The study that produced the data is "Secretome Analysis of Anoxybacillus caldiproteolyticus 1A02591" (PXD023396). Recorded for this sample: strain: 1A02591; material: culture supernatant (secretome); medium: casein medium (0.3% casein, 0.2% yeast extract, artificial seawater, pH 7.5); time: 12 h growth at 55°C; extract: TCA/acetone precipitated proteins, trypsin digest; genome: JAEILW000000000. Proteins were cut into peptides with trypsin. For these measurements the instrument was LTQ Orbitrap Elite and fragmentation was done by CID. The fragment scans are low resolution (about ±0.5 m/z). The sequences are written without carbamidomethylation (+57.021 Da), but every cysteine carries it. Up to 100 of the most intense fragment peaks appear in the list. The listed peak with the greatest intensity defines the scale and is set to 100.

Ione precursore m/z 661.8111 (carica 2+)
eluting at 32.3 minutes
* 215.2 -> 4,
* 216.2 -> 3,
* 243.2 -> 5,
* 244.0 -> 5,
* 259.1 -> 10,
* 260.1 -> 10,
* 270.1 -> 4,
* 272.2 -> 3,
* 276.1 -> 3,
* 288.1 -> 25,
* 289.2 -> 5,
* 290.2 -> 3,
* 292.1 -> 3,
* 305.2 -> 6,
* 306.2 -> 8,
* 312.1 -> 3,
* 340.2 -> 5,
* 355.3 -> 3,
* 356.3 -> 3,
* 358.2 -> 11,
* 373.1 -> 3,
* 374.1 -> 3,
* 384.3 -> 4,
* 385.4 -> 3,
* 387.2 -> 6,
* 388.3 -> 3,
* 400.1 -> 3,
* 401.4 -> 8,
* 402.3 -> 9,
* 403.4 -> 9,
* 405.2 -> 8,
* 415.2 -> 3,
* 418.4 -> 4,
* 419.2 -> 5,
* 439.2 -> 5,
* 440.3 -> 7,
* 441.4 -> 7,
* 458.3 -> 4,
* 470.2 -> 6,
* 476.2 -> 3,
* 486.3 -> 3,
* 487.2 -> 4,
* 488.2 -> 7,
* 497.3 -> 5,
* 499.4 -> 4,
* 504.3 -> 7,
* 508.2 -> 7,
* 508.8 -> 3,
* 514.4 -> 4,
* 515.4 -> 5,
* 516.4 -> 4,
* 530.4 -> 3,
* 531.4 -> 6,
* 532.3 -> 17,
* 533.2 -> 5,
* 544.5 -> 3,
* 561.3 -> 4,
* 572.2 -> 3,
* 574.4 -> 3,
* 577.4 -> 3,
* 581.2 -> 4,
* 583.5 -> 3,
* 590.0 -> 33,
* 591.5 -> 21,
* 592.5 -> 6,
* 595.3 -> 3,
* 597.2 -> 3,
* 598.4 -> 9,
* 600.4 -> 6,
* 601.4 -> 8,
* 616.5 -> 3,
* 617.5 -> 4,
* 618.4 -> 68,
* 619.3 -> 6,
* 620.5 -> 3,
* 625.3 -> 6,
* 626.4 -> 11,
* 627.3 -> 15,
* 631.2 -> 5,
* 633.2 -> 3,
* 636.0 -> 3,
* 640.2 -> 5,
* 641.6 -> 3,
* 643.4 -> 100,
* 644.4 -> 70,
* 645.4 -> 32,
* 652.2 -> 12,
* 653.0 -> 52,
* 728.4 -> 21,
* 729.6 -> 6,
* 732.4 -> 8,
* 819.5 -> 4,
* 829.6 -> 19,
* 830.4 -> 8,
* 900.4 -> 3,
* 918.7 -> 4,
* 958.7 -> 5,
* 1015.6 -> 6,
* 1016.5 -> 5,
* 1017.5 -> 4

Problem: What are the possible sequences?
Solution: GSYGETHSVVMR (0.99)

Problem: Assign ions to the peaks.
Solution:
- 306.2: y2
- 405.2: y3
- 504.3: y4
- 591.5: y5
- 728.4: y6
- 829.6: y7
- 1015.6: y9
- 590.0: y10 2+
- 595.3: b6
- 732.4: b7
- 819.5: b8
- 288.1: y2-H2O
- 476.2: b5-H2O
- 577.4: b6-H2O
- 653.0: precursor-H2O 2+
- 592.5: y5 M+1
- 729.6: y6 M+1
- 830.4: y7 M+1
- 1016.5: y9 M+1

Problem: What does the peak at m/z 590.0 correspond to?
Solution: The ion y10 2+ gives the peak at m/z 590.0; it corresponds to the last 10 residues (YGETHSVVMR), charge 2+.

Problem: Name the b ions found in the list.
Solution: b6, b7 and b8.